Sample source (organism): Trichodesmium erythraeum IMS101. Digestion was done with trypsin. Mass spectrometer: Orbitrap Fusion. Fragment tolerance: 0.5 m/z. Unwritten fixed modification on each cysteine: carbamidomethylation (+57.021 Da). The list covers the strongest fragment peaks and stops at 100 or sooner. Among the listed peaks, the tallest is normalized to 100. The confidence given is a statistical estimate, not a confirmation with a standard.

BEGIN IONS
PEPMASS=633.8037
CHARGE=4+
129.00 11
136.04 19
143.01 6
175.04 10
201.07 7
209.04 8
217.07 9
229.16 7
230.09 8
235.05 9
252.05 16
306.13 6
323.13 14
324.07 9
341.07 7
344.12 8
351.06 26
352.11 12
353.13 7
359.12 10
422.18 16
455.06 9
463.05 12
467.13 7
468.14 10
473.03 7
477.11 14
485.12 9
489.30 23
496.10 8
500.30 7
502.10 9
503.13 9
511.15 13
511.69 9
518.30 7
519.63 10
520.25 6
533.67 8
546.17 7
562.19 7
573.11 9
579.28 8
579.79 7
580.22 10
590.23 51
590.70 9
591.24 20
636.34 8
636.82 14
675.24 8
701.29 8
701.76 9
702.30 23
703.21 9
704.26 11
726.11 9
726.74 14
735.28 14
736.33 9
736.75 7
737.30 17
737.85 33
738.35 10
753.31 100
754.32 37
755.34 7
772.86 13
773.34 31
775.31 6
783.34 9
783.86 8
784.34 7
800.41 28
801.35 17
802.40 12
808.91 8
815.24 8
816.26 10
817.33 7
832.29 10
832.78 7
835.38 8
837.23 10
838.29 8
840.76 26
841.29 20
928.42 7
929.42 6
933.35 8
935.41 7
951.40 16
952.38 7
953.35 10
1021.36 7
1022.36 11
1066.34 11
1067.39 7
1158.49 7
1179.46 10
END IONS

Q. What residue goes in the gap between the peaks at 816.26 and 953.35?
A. The gap equals 137.09 and corresponds to histidine (H), which has a residue mass of 137.06.

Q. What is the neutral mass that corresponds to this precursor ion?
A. Using (m/z − 1.00728) × 4, the mass is 2531.186 Da.

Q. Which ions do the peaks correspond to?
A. {"175.04": "y1 +R", "489.30": "y4 +INS", "590.23": "y5 +T", "753.31": "y6 +Y", "229.16": "b2 +LD", "701.29": "b7", "351.06": "b7++", "816.26": "b8 +D", "953.35": "b9 +H", "477.11": "b9++", "1066.34": "b10 +L", "533.67": "b10++", "726.74": "b15++", "783.34": "b16++ +N", "840.76": "b17++ +D", "359.12": "y3-NH3", "735.28": "y6-H2O", "835.38": "y7-NH3", "935.41": "b9-H2O", "201.07": "a2", "573.11": "y16+++ or y5-NH3", "1022.36": "b20++ or y19-H2O++", "1179.46": "b11 or b23++", "136.04": "imm. Y", "754.32": "y6 isotope", "817.33": "b8 isotope", "1067.39": "b10 isotope"}

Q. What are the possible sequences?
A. LDGGKDDDHLIGGTGNDVYTINSR (0.99)

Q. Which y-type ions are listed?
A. y1, y4, y5 and y6.

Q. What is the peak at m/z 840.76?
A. The identity of the m/z 840.76 peak is b17++: the first 17 residues (LDGGKDDDHLIGGTGND), charge 2+.

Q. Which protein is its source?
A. Periplasmic protein TonB links inner and outer membranes-like (Tery_2593, Q111N4), residues 829 to 852.

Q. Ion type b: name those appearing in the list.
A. b2, b7, b8, b9, b10, b15, b16 and b17.